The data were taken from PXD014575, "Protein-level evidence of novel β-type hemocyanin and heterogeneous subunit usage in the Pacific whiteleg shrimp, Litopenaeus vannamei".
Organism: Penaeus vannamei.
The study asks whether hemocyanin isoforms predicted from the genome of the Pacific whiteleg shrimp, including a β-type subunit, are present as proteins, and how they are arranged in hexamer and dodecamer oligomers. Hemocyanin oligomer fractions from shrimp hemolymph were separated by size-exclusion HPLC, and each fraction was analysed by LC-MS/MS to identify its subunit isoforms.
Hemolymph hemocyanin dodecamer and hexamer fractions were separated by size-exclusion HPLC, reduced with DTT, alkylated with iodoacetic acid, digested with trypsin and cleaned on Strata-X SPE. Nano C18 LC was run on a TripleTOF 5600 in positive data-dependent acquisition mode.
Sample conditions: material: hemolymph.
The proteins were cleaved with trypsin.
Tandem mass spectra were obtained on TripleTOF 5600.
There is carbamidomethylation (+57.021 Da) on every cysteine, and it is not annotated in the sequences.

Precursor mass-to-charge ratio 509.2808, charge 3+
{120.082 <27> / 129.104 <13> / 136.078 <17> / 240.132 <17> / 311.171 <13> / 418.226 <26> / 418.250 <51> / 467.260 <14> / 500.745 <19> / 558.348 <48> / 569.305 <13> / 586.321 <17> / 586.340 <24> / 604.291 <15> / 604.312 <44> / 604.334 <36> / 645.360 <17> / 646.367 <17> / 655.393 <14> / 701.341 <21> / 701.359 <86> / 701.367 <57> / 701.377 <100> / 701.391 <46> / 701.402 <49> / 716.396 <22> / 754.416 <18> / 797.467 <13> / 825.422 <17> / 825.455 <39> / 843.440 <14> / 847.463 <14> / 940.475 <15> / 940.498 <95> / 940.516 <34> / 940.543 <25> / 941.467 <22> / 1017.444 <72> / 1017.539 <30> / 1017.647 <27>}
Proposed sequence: FKNPVPAAPWSGVR (confidence 0.90)
Mods: none; Intensity explained: 35%; Cleavages seen: 5 of 13; Protein: Carboxylic ester hydrolase (C7M84_015535, A0A423SQE3); Position in protein: 336-349; Stretches of unproven order: F1-V5, W10-R14
Peak labels: 120.08 = immonium F; 240.13 = int(PAA); 311.17 = int(NPV); 569.31 = b5-NH3; 586.32 = y5-H2O; 586.34 = b5; 604.31 = y5; 701.38 = y6; 754.42 = b7; 825.42 = y8-H2O; 825.46 = b8; 843.44 = y8; 940.50 = y9